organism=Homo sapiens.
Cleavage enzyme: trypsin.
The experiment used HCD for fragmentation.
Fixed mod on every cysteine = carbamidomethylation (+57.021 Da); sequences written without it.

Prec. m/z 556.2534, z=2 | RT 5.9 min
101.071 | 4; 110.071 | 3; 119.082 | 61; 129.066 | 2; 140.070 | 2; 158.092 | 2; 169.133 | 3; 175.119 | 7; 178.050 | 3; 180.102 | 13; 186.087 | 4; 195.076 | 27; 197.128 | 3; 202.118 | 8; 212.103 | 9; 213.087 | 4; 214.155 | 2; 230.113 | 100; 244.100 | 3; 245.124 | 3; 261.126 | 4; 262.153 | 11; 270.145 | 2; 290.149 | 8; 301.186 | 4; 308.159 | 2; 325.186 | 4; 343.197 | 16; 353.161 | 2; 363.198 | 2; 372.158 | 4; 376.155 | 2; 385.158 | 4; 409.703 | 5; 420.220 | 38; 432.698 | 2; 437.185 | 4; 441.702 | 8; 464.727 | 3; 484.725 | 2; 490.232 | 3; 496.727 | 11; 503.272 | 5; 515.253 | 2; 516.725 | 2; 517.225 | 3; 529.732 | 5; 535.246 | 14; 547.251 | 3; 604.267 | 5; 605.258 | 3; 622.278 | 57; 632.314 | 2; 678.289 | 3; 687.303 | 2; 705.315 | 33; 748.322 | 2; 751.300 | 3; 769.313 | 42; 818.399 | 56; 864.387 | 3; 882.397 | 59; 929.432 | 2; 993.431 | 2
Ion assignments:
* 175.119 = y(1)
* 262.153 = y(2)
* 363.198 = y(3)
* 420.220 = y(4)
* 535.246 = y(5)
* 622.278 = y(6)
* 769.313 = y(7)
* 385.158 = y(7)++
* 882.397 = y(8)
* 441.702 = y(8)++
* 230.113 = b(2)
* 343.197 = b(3)
* 490.232 = b(4)
* 158.092 = y(1)-NH3
* 245.124 = y(2)-NH3
* 604.267 = y(6)-H2O
* 705.315 = y(7)-CH4SO
* 751.300 = y(7)-H2O
* 353.161 = y(7)-CH4SO++
* 376.155 = y(7)-H2O++
* 818.399 = y(8)-CH4SO
* 864.387 = y(8)-H2O
* 409.703 = y(8)-CH4SO++
* 432.698 = y(8)-H2O++
* 993.431 = y(9)-NH3
* 496.727 = y(9)-H2O++
* 212.103 = b(2)-H2O
* 213.087 = b(2)-NH3
* 325.186 = b(3)-H2O
* 202.118 = a(2)
* 547.251 = p-H2O++
* 261.126 = internal LM(ox)
* 101.071 = imm Q
Candidates:
1. TQLM(ox)SDGTSR (99%)
Formula: C42H74N14O19S; Calculated monoisotopic mass: 1110.4975 Da; Intensity explained: 74%; Precursor neutral mass: 1110.492 Da; Stretches of unproven order: T1-Q2